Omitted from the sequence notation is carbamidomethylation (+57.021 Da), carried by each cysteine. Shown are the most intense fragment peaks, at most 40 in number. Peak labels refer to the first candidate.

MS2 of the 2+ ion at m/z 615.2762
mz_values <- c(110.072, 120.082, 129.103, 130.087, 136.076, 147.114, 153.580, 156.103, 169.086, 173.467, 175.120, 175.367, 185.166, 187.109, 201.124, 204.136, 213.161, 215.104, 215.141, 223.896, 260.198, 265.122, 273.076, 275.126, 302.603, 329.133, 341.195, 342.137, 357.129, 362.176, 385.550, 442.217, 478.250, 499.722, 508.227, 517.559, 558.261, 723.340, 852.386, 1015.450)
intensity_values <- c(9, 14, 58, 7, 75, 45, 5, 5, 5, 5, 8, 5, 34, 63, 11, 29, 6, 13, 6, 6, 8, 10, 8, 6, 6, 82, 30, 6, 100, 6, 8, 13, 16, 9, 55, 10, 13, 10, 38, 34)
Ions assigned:
y1 +K	147.11
y2 +G	204.14
y3 +H	341.20
y4 +H	478.25
y6 +NM	723.34
y6^2+	362.18
y7 +E	852.39
y8 +Y	1015.45
y8^2+	508.23
b2 +DV	215.10
y1-18	129.10
y1-17	130.09
a2	187.11
int HH	275.13
imm H	110.07
imm Y	136.08
Candidates, best first:
1. DVYENMHHGK (0.99)
Chemical formula: C52H76N16O17S | Calculated mass: 1228.5295 Da | Share of listed intensity explained: 56% | Bonds covered: 7 of 9 | Source protein: MAP kinase-activated protein kinase 3 (MAPKAPK3, Q16644) | Neutral mass: 1228.538 Da

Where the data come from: Material from Homo sapiens was analysed. Frag. method: HCD.